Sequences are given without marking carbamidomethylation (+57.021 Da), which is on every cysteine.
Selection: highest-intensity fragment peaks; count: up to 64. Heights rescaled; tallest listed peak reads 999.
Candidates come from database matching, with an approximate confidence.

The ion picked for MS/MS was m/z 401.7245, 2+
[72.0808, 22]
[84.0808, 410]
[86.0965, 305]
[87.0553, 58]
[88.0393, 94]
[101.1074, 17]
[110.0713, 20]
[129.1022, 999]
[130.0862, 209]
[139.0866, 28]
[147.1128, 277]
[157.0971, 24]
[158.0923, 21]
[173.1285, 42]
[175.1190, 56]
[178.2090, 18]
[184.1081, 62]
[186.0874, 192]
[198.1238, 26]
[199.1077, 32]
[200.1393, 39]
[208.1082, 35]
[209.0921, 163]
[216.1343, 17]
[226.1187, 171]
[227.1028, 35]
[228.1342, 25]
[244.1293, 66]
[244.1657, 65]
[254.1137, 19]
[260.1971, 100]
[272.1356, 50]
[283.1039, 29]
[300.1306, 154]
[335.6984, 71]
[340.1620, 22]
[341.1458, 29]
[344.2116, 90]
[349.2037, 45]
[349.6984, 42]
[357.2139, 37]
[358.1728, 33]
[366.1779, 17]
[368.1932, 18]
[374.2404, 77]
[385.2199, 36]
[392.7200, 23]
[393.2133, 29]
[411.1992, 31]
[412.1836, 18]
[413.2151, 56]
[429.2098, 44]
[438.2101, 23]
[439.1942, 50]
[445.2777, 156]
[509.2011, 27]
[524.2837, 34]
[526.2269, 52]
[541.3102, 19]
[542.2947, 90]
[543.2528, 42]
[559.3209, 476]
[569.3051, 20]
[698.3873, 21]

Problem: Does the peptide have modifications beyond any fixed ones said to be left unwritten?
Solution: Yes. Mods: deamidation on N2.

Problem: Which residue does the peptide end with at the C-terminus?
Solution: Lysine, symbol K.

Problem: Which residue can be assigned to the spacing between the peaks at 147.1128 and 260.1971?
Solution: Observed difference: 113.0843. Matching residue: leucine or isoleucine (L/I). Residue mass: 113.0841.

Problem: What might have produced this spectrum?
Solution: KN[+0.9840]NANLK, probability 90%; alternatively N[+0.9840]KNANLK, probability 5%
The peaks leave doubt about the order of one residue pair.

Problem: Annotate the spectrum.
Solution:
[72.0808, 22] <unknown>
[84.0808, 410] <imm. K-NH3>
[86.0965, 305] <imm. L/I>
[87.0553, 58] <imm. N>
[88.0393, 94] <unknown>
[101.1074, 17] <a1>
[110.0713, 20] <unknown>
[129.1022, 999] <y1-H2O>
[130.0862, 209] <y1-NH3>
[139.0866, 28] <unknown>
[147.1128, 277] <y1>
[157.0971, 24] <unknown>
[158.0923, 21] <int NA-CO>
[173.1285, 42] <unknown>
[175.1190, 56] <unknown>
[178.2090, 18] <unknown>
[184.1081, 62] <unknown>
[186.0874, 192] <int NA>
[198.1238, 26] <unknown>
[199.1077, 32] <unknown>
[200.1393, 39] <int NL-CO>
[208.1082, 35] <unknown>
[209.0921, 163] <unknown>
[216.1343, 17] <a2>
[226.1187, 171] <b2-H2O>
[227.1028, 35] <b2-NH3>
[228.1342, 25] <int NL>
[244.1293, 66] <b2>
[244.1657, 65] <unknown>
[254.1137, 19] <unknown>
[260.1971, 100] <y2>
[272.1356, 50] <unknown>
[283.1039, 29] <unknown>
[300.1306, 154] <int NAN>
[335.6984, 71] <unknown>
[340.1620, 22] <b3-H2O>
[341.1458, 29] <b3-NH3>
[344.2116, 90] <unknown>
[349.2037, 45] <unknown>
[349.6984, 42] <unknown>
[357.2139, 37] <y3-NH3>
[358.1728, 33] <b3>
[366.1779, 17] <unknown>
[368.1932, 18] <unknown>
[374.2404, 77] <y3>
[385.2199, 36] <unknown>
[392.7200, 23] <parent-H2O^2>
[393.2133, 29] <parent-NH3^2>
[411.1992, 31] <b4-H2O>
[412.1836, 18] <b4-NH3>
[413.2151, 56] <int NANL>
[429.2098, 44] <b4>
[438.2101, 23] <unknown>
[439.1942, 50] <unknown>
[445.2777, 156] <y4>
[509.2011, 27] <unknown>
[524.2837, 34] <unknown>
[526.2269, 52] <b5-NH3>
[541.3102, 19] <unknown>
[542.2947, 90] <y5-NH3>
[543.2528, 42] <b5>
[559.3209, 476] <y5>
[569.3051, 20] <unknown>
[698.3873, 21] <unknown>

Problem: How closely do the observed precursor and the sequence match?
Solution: Error 0.0 ppm vs. calculated m/z 401.7245.

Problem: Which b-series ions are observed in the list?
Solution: b2, b3, b4 and b5.

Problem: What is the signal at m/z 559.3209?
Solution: The signal at m/z 559.3209 corresponds to y5, namely the last 5 residues (NANLK), charge 1+.

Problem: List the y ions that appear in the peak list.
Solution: y1, y2, y3, y4 and y5.